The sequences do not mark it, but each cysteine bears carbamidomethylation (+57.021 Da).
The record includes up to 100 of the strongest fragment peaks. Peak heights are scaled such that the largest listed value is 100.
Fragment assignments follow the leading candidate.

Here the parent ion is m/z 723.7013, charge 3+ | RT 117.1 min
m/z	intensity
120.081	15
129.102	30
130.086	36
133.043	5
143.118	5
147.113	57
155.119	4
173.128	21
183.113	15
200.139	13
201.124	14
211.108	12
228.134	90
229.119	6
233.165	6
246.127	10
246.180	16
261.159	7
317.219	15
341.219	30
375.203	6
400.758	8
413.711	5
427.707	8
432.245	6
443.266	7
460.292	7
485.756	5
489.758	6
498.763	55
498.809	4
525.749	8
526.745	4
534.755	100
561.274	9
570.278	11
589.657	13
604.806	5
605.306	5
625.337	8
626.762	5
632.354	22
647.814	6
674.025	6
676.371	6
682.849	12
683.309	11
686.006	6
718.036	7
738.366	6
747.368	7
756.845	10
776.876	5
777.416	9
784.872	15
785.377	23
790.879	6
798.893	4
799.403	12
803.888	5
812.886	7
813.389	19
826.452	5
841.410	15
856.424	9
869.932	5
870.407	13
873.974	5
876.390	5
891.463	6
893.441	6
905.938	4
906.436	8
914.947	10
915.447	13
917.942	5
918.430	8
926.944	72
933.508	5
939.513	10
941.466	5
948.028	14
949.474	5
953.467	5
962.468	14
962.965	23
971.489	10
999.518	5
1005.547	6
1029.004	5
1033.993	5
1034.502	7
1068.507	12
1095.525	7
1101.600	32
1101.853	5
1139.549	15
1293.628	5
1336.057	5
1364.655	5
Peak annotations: 147.113 y1 +K, 246.180 y2 +V, 317.219 y3 +A, 432.245 y4 +D, 676.371 y6 +MI, 777.416 y7 +T, 933.508 y9 +GV, 1101.600 y11 +PA, 784.872 y16^2+, 841.410 y17^2+ +I, 914.947 y18^2+ +F, 971.489 y19^2+ +L, 686.006 y20^3+ +N, 228.134 b2 +LN, 341.219 b3 +L, 1068.507 b10, 1293.628 b13 +PAG, 129.102 y1-H2O, 130.086 y1-NH3, 905.938 y18-H2O^2+, 906.436 y18-NH3^2+, 962.965 y19-NH3^2+, 211.108 b2-NH3, 200.139 a2, 718.036 precursor-NH3^3+, 375.203 internal-NLF, 120.081 imm. F, 785.377 y16^2+ isotope, 915.447 y18^2+ isotope
Match: LNLFIGASVDPAGVTMIDAVK and a calcium ion in place of two protons (+37.947 Da), position not fixed by the fragments
ID confidence: high
Precursor neutral mass: 2168.082 Da

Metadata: Enzyme: trypsin. The spectra come from Orbitrap Exploris 480, and fragmentation was by HCD.